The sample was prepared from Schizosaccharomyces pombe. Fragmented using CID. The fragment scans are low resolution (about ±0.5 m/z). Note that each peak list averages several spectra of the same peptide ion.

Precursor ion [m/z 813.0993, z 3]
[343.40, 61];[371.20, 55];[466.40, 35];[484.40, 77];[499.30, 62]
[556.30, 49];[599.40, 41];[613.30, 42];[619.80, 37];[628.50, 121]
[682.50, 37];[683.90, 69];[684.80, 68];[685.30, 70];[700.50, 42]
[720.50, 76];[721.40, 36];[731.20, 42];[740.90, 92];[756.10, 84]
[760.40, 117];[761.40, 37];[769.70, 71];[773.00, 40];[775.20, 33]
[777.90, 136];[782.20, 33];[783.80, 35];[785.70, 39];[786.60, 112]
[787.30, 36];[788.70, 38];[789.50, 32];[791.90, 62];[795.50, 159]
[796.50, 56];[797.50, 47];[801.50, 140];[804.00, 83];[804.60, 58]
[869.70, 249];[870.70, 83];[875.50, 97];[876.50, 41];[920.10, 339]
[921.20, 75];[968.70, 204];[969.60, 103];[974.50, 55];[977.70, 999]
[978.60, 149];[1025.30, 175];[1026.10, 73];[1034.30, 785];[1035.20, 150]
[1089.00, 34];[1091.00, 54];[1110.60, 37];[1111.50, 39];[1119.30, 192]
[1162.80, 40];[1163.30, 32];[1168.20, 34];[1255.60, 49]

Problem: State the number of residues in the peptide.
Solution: Number of residues: 23.

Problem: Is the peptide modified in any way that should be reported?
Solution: No modifications to list.

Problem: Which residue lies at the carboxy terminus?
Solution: R, arginine.

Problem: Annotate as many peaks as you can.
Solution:
499.30 → y4
613.30 → y5
760.40 → y6
875.50 → y7
974.50 → y8
1111.50 → y9
1255.60 → y11
628.50 → y11^2
720.50 → y13^2
756.10 → y14^2
869.70 → y16^2
920.10 → y17^2
977.70 → y18^2
1034.30 → y19^2
1119.30 → y21^2
1162.80 → y22^2
371.20 → b4
484.40 → b5
599.40 → b6
700.50 → b7
782.20 → b16^2
804.00 → y15-H2O^2
968.70 → y18-H2O^2
1025.30 → y19-H2O^2
466.40 → b5-H2O
682.50 → b7-H2O
795.50 → b8-H2O
761.40 → y6+i
796.50 → b8-H2O+i
876.50 → y7+i

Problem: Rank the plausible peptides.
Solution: LSGLLDTINAAIGSHVDFNPNLR
Confidence in the match: 0.99
Competing matches: none found

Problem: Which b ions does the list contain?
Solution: b4, b5, b6, b7 and b16.

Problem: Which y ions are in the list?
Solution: y4, y5, y6, y7, y8, y9, y11, y13, y14, y16, y17, y18, y19, y21 and y22.

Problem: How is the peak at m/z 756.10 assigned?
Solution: Peak m/z 756.10 -> y14^2: the last 14 residues (AAIGSHVDFNPNLR), charge 2+.